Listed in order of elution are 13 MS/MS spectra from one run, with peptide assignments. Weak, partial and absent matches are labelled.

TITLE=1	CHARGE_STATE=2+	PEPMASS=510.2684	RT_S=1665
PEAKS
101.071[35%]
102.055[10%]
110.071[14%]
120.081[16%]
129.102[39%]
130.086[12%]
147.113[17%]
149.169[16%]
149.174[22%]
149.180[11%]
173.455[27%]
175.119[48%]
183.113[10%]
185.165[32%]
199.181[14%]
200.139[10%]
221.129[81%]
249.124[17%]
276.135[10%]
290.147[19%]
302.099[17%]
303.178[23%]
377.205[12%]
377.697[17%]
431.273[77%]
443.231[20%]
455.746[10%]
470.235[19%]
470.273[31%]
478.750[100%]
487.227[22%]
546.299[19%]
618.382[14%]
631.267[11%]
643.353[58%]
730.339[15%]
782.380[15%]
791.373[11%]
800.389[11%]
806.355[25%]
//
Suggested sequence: TFQPN[Deamidated]QRK, confident, 99%
Precursor mass error: +2.6 ppm | Matched intensity: 39% | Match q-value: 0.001 | Protein: Large ribosomal subunit protein bL34 (rpmH, P68997) | Stretches of unproven order: T1-F2, Q6-R7
Peak identities:
221.129 → a2
431.273 → y3
643.353 → y5
129.102 → y1-H2O
101.071 → Imm-Q
546.299 → y4
147.113 → y1
249.124 → b2
377.697 → y6-NH3^2
120.081 → Imm-F
130.086 → y1-NH3

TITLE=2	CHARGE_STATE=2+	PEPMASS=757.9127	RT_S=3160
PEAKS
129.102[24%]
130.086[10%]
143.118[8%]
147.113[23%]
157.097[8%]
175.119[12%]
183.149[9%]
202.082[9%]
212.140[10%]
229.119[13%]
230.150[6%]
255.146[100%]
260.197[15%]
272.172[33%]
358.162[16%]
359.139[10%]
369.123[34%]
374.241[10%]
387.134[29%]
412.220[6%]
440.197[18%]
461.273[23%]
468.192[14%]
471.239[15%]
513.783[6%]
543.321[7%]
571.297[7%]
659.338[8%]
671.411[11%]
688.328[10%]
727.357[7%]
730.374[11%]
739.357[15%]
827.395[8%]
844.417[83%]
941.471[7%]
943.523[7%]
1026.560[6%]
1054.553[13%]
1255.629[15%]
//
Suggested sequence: GVSADK[Methyl]SANPISNIK, probable, 90%
Precursor mass error: +0.5 ppm | Matched intensity: 51% | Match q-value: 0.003 | Protein: Autotransporter beta-domain protein (HMPREF0397_0697, D5RBW2) | Stretches of unproven order: G1-V2, S3-D5
Peak identities:
844.417 → b9
129.102 → a2
461.273 → y4
147.113 → y1
260.197 → y2
1255.629 → b13
471.239 → b10^2
1054.553 → b11
671.411 → y6
730.374 → b8
130.086 → y1-NH3
374.241 → y3
212.140 → int K[Methyl]S-H2O
202.082 → int SN
827.395 → b9-NH3
157.097 → b2
659.338 → b7
941.471 → b10
543.321 → y10^2
943.523 → y9
571.297 → b12^2
412.220 → int NPIS
1026.560 → a11
230.150 → int K[Methyl]S

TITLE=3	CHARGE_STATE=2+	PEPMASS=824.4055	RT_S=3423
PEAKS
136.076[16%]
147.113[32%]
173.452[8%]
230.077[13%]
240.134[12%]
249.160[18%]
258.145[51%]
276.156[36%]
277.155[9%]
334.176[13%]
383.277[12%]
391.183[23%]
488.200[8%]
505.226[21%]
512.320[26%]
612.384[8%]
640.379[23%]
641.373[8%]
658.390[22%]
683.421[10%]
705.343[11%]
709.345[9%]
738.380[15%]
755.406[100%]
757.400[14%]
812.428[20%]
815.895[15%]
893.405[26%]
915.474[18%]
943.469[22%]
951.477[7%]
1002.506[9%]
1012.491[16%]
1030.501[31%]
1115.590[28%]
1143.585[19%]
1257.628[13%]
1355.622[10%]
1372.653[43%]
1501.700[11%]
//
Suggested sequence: RLIEQN[Deamidated]GMSLNDEK, confident, 99%
Precursor mass error: +1.9 ppm | Matched intensity: 82% | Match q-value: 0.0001 | Protein: Tyrosine--tRNA ligase (tyrS, Q8RH57) | Stretches of unproven order: R1-I3
Peak identities:
755.406 → b6
258.145 → y2-H2O
1372.653 → b12
276.156 → y2
147.113 → y1
1030.501 → b9
1115.590 → a10
512.320 → b4
893.405 → y8
391.183 → y3
640.379 → b5
943.469 → b8
505.226 → y4
812.428 → b7
1143.585 → b10
915.474 → a8
1012.491 → b9-H2O
815.895 → precursor-NH3^2
738.380 → b6-NH3
1257.628 → b11
230.077 → int ND
383.277 → b3
1501.700 → b13
705.343 → y6
1355.622 → b12-NH3
1002.506 → a9
488.200 → y4-NH3
612.384 → a5

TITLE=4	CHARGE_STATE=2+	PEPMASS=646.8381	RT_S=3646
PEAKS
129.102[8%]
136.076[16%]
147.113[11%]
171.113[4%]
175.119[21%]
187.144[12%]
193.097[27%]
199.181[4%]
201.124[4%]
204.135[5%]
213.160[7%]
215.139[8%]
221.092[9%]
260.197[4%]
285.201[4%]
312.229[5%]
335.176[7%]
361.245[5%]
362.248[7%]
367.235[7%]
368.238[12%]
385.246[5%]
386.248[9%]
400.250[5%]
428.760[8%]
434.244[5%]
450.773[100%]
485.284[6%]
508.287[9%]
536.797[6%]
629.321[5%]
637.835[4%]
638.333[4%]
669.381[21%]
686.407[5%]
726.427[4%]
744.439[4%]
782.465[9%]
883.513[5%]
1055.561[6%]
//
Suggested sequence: GYGN[Deamidated]TLGNALRR, confident, 99%
Precursor mass error: -1.3 ppm | Matched intensity: 67% | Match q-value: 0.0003 | Protein: DNA-directed RNA polymerase subunit alpha (rpoA, Q8RE44) | Stretches of unproven order: G1-Y2, G7-R11
Peak identities:
450.773 → y8^2
193.097 → a2
669.381 → y6-NH3
175.119 → y1
136.076 → Imm-Y
187.144 → int TL-CO
508.287 → y9^2
221.092 → b2
782.465 → y7-NH3
215.139 → int TL
1055.561 → y10-NH3
536.797 → y10^2
686.407 → y6
400.250 → y7^2
883.513 → y8-NH3
638.333 → precursor-NH3^2
637.835 → precursor-H2O^2
171.113 → int LG

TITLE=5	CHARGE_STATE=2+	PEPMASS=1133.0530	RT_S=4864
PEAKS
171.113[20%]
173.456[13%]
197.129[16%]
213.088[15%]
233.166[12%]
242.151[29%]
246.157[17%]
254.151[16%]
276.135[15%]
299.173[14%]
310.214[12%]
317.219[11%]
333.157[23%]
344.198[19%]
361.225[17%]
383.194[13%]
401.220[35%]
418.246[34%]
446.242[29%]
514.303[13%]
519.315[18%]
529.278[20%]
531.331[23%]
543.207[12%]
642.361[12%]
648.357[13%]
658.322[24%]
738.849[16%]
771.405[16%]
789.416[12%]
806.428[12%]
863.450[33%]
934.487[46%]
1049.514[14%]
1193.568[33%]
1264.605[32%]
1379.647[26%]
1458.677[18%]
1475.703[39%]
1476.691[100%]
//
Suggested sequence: LGAFGLTEPN[Deamidated]AGSDAGGTETTAVK, probable, 90%; LGAFGLTEPNAGSDAGGTETTAVK via the M+1 peak, unlikely, 5%
The 1 Da shift has two readings: isotope or deamidation.
Precursor mass error: +4.7 ppm | Matched intensity: 63% | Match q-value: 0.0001 | Protein: Rubredoxin (bcd, D5RDA0) | Stretches of unproven order: L1-G2, F4-G5, L6-E8, P9-N10, G12-S13, G17-T18, A22-K24
Peak identities for the first candidate:
1476.691 → y16
934.487 → y10
418.246 → a5
1193.568 → y13
863.450 → y9
1264.605 → y14
446.242 → b5
242.151 → b3
333.157 → int GAFG
171.113 → b2
519.315 → y5
1458.677 → y16-H2O
771.405 → b8-H2O
738.849 → y16^2
213.088 → int PN[Deamidated]
276.135 → int GAF
1049.514 → y11
648.357 → y6
642.361 → b7-H2O
789.416 → b8
806.428 → y8
543.207 → int PN[Deamidated]AGSD
317.219 → y3

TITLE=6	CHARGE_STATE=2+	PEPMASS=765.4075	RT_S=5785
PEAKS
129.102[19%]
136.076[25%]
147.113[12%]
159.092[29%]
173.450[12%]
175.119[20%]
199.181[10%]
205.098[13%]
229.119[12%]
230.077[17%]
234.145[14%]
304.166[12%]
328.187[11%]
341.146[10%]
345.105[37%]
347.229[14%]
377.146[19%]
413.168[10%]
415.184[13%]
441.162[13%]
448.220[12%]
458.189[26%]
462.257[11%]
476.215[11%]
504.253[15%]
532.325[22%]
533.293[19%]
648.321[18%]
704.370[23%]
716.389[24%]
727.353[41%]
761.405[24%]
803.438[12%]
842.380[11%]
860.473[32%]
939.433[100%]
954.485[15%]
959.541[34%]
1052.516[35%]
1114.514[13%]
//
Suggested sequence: IN[Deamidated]NDIVVLDADLSK, confident, 98%
Precursor mass error: +1.3 ppm | Matched intensity: 38% | Protein: Transketolase, pyridine binding domain protein (tkt2, D5RFZ1) | Stretches of unproven order: I1-N2, N3-D4
Peak identities:
345.105 → int N[Deamidated]ND
959.541 → y9
860.473 → y8
458.189 → b4
761.405 → y7
533.293 → y5
129.102 → y1-H2O
648.321 → y6
234.145 → y2
347.229 → y3
441.162 → b4-NH3
415.184 → int LDAD
147.113 → y1
229.119 → b2
328.187 → int DIV
462.257 → y4

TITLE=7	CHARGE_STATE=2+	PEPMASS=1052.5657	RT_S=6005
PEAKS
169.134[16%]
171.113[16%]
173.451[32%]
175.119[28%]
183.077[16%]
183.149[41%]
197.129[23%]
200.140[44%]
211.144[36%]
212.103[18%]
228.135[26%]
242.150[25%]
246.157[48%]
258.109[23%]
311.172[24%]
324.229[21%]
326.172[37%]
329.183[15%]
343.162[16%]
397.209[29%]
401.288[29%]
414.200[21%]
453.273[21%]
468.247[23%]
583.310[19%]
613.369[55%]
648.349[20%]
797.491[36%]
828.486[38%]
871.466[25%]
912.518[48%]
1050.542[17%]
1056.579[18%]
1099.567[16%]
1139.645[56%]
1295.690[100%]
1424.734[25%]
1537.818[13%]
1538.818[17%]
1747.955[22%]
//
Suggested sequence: EAGVPILEPVGGH[Carbamidomethyl]AVFLDAR, unlikely, 35%
Peak identities:
1295.690 → y12
246.157 → y2
326.172 → int EPV
175.119 → y1
228.135 → int AGV
1424.734 → y13
311.172 → int PVGG
258.109 → b3
1747.955 → y16
453.273 → int PILE
324.229 → int PIL
648.349 → y12^2
1538.818 → y14+i
183.077 → b2-H2O
1099.567 → y10
1537.818 → y14

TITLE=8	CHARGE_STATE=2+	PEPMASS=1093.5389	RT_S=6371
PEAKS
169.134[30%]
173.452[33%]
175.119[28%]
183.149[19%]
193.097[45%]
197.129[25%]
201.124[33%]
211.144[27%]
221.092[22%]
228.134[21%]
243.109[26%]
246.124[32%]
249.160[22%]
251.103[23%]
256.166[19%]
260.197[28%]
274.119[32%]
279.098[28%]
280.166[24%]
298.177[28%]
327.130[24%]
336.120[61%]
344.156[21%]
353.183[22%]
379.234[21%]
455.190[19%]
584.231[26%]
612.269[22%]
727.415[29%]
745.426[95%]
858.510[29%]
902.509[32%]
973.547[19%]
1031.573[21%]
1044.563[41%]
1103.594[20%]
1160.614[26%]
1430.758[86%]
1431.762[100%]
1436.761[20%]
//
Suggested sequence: ETNQEFYIENSTNLLELK via the M+1 peak, possible, 60%
Peak identities:
260.197 → y2
1160.614 → y10
584.231 → b5-H2O
327.130 → b3-H2O
1031.573 → y9
1436.761 → y12
455.190 → b4-H2O

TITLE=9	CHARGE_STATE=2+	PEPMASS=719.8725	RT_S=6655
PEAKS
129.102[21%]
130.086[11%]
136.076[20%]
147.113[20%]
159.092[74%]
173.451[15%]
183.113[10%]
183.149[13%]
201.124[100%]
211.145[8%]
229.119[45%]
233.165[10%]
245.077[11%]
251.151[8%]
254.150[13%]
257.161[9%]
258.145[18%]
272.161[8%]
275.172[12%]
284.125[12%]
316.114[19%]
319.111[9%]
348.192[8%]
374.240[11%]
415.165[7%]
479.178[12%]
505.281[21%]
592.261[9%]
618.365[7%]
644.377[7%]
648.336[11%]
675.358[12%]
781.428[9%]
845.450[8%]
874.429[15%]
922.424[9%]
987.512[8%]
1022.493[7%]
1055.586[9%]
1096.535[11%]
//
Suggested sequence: DLIDEAYIMVQK via the M+1 peak, confident, 99%
Matched intensity: 57% | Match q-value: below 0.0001 | Protein: Ribosomal RNA small subunit methyltransferase A (rsmA, Q8R6B1) | Stretches of unproven order: D1-L2, D4-A6
Peak identities:
201.124 → a2
229.119 → b2
129.102 → y1-H2O
505.281 → y4
147.113 → y1
136.076 → Imm-Y
316.114 → int DEA
258.145 → y2-NH3
479.178 → int DEAY
275.172 → y2
1096.535 → y9
374.240 → y3
130.086 → y1-NH3
245.077 → int DE
257.161 → y2-H2O
781.428 → y6
348.192 → int AYI
618.365 → y5

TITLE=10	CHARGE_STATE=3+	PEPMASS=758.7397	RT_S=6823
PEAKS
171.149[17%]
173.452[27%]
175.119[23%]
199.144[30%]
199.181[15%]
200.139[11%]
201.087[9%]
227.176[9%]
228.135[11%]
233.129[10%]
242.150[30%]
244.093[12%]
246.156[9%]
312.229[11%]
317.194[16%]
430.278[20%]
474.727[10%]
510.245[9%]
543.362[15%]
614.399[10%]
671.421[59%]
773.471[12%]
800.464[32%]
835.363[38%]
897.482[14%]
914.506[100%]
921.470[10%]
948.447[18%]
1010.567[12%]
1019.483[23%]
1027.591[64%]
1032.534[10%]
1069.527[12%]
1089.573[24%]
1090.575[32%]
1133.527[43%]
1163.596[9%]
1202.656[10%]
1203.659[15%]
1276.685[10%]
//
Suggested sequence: KTSGM[Oxidation]AGADLANILNEGAILAAR via the M+1 peak, confident, 99%
Matched intensity: 72% | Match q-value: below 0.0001 | Protein: ATP-dependent zinc metalloprotease FtsH (hflB, D5RDE4) | Stretches of unproven order: K1-D9
Peak identities:
914.506 → y9
1027.591 → y10
671.421 → y7
1133.527 → b12
835.363 → b9
800.464 → y8
242.150 → int GAI
175.119 → y1
1019.483 → b11
430.278 → y4
948.447 → b10
317.194 → y3
543.362 → y5
199.181 → int IL-CO
897.482 → y9-NH3
244.093 → int NE
1069.527 → b12-CH4SO
1010.567 → y10-NH3
228.135 → int NI
200.139 → int NI-CO
474.727 → b10^2
614.399 → y6
246.156 → y2
510.245 → b11^2
227.176 → int IL

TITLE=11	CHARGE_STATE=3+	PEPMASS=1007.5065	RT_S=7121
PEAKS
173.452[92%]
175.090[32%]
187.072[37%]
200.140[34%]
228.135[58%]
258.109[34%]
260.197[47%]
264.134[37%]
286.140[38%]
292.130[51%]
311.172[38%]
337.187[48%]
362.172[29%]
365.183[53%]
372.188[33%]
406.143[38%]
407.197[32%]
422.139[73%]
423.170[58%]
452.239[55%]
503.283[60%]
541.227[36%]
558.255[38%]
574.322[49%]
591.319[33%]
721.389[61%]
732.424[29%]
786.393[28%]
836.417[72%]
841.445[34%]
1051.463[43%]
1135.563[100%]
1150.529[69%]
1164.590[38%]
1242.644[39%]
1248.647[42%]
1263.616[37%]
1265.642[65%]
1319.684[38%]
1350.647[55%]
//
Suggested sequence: GETGNVVAIVGDGSLSGGEALEGLDFAGGELK via the M+2 peak, probable, 90%
Matched intensity: 38% | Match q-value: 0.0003 | Protein: 1-deoxy-D-xylulose-5-phosphate synthase (dxs, D5RBB8) | Stretches of unproven order: G1-E2, T3-V6, V7-I9, V10-E19, E22-L24, G28-E30, L31-K32
Peak identities:
1135.563 → y11
836.417 → y8
721.389 → y7
503.283 → y5
574.322 → y6
260.197 → y2
1248.647 → y12
1319.684 → y13
558.255 → b6
286.140 → int GLD
187.072 → b2
541.227 → b6-NH3
258.109 → int GEA
841.445 → b9
372.188 → int TGNV

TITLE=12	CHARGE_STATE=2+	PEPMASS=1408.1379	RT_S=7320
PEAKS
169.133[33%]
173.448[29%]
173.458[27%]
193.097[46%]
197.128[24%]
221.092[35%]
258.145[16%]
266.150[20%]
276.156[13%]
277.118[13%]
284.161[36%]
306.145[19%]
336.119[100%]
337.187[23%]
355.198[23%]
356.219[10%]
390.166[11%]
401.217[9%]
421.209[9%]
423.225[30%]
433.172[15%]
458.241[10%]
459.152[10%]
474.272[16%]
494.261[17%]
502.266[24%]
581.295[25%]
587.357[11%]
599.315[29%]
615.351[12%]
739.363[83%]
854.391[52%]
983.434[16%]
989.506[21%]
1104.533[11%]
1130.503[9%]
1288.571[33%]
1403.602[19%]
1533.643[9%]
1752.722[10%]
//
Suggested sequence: GYDLPVSAFLGYEDGTFEN[Deamidated]GTSAFEK, confident, 99%
Precursor mass error: +2.3 ppm | Matched intensity: 74% | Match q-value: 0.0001 | Stretches of unproven order: G1-Y2, L4-L10, G11-E13, G15-T16, G20-T21, E25-K26
Peak identities:
336.119 → b3
739.363 → y7
854.391 → y8
193.097 → a2
284.161 → int PVS
221.092 → b2
169.133 → int PV-CO
1288.571 → y12
423.225 → y3
581.295 → y5
197.128 → int PV
502.266 → int PVSAF
355.198 → int PVSA
266.150 → int PVS-H2O
306.145 → int SAF
1403.602 → y13
494.261 → y4
258.145 → y2-H2O
983.434 → y9
277.118 → int FE
276.156 → y2
615.351 → int PVSAFL
1752.722 → y16
1130.503 → y10

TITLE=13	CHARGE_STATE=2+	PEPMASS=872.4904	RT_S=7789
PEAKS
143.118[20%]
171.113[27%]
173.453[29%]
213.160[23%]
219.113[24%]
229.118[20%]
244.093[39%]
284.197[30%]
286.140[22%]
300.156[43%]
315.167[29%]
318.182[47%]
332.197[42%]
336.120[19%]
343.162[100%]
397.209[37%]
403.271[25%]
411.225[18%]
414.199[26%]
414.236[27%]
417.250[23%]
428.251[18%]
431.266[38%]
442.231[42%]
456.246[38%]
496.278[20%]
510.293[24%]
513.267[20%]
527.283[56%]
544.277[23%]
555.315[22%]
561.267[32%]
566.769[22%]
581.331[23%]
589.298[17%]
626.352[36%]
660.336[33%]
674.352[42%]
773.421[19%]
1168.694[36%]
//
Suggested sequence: GIEIYPVSVLLNEGLK, unlikely, 30%
Peak identities:
300.156 → b3
1168.694 → y11
171.113 → b2
143.118 → a2
428.251 → y4-H2O

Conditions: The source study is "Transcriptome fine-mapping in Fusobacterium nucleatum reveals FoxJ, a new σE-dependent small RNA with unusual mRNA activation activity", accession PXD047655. The sample was sourced from Fusobacterium nucleatum subsp. nucleatum ATCC 23726. Sample conditions: strain: ATCC 23726; material: cells; genome: NZ_CP028109.1. Protein cleavage by trypsin. MS/MS on Orbitrap Fusion, fragmentation by HCD.